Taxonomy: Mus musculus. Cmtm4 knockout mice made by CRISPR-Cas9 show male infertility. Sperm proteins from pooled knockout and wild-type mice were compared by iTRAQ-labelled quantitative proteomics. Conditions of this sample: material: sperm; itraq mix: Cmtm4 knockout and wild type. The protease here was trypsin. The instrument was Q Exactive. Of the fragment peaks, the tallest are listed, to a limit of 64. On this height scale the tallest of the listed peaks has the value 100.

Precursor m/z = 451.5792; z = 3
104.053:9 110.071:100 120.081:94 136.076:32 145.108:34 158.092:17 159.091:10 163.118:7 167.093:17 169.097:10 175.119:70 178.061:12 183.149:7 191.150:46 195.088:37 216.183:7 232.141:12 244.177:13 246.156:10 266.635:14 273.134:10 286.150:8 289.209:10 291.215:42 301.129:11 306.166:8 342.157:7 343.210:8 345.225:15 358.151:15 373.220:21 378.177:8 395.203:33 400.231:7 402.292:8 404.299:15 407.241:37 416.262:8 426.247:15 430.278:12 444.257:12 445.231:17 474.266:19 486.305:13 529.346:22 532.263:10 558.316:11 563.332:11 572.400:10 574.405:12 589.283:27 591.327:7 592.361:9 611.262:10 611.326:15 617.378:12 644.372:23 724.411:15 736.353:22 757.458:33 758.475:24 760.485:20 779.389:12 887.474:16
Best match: (+144.10)-VYPLFGHYGR - high
Calculated mass: 1351.7159 Da; Matched intensity: 52%; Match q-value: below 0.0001; From protein: CUB and zona pellucida-like domain-containing protein 1 (Cuzd1, P70412); Location: 470-479; Protein's organism: Mus musculus; Observed mass: 1351.716 Da; Order not shown by the fragments: P3-L4
Fragment matches:
104.053 9 ?
110.071 100 imm(H)
120.081 94 imm(F)
136.076 32 imm(Y)
145.108 34 whole tag
158.092 17 y1-NH3
159.091 10 ?
163.118 7 ?
167.093 17 int(GH-CO)
169.097 10 ?
175.119 70 y1
178.061 12 ?
183.149 7 ?
191.150 46 ?
195.088 37 int(GH)
216.183 7 a1
232.141 12 y2
244.177 13 b1
246.156 10 ?
266.635 14 y4++
273.134 10 int(HY-CO)
286.150 8 ?
289.209 10 ?
291.215 42 ?
301.129 11 int(HY)
306.166 8 ?
342.157 7 int(FGH)
343.210 8 ?
345.225 15 ?
358.151 15 int(GHY)
373.220 21 ?
378.177 8 y3-NH3
395.203 33 y3
400.231 7 ?
402.292 8 ?
404.299 15 ?
407.241 37 b2
416.262 8 ?
426.247 15 ?
430.278 12 ?
444.257 12 ?
445.231 17 ?
474.266 19 ?
486.305 13 ?
529.346 22 ?
532.263 10 y4
558.316 11 ?
563.332 11 ?
572.400 10 ?
574.405 12 ?
589.283 27 y5
591.327 7 ?
592.361 9 ?
611.262 10 ?
611.326 15 ?
617.378 12 b4
644.372 23 ?
724.411 15 ?
736.353 22 y6
757.458 33 ?
758.475 24 ?
760.485 20 ?
779.389 12 ?
887.474 16 ?